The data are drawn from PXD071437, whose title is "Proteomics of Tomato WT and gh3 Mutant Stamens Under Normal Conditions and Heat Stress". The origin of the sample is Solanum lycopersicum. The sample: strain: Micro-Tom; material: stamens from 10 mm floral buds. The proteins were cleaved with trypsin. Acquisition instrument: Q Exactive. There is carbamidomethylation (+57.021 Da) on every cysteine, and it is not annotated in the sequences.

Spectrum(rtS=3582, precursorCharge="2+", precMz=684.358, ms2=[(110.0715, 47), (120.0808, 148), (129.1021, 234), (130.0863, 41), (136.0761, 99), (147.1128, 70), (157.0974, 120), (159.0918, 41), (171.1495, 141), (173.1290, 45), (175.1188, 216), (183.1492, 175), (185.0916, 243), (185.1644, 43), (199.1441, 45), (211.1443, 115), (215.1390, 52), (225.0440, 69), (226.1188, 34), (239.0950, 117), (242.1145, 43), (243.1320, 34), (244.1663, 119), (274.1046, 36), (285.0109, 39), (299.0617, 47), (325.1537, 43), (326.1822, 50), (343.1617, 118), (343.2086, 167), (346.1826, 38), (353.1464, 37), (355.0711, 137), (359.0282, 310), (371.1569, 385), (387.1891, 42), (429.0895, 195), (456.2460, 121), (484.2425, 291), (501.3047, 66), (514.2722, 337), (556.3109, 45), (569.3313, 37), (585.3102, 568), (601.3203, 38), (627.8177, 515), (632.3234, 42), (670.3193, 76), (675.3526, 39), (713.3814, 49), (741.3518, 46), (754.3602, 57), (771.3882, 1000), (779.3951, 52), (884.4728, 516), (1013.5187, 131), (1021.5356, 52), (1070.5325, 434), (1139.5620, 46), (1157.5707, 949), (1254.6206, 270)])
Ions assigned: 771.39: y7, 1157.57: y11, 585.31: y6, 884.47: y8, 627.82: y12++, 1070.53: y10, 371.16: int(PSGE), 514.27: y5, 484.24: b5, 1254.62: y12, 185.09: int(PS), 175.12: y1, 183.15: a2, 343.21: y3, 1013.52: y9, 456.25: a5, 157.10: int(PS-CO), 211.14: b2, 670.32: int(PSGELW), 754.36: y7-NH3, 215.14: int(EL-CO), 326.18: y3-NH3, 1139.56: y11-H2O, 242.11: int(PSG), 387.19: int(SGEL), 159.09: immonium W, 675.35: p-H2O++, 274.10: int(SGE), 243.13: int(EL)
Peptide candidates:
#1 IPSGELWAGNPAR	firm, 99%
Elemental formula: C61H94N18O18 | Monoisotopic mass: 1366.6993 Da | Explained intensity: 73% | Protein match: Uncharacterized protein (A0A3Q7FGU8) | Measured neutral mass: 1366.701 Da | Order not shown by the fragments: G9-N10, P11-A12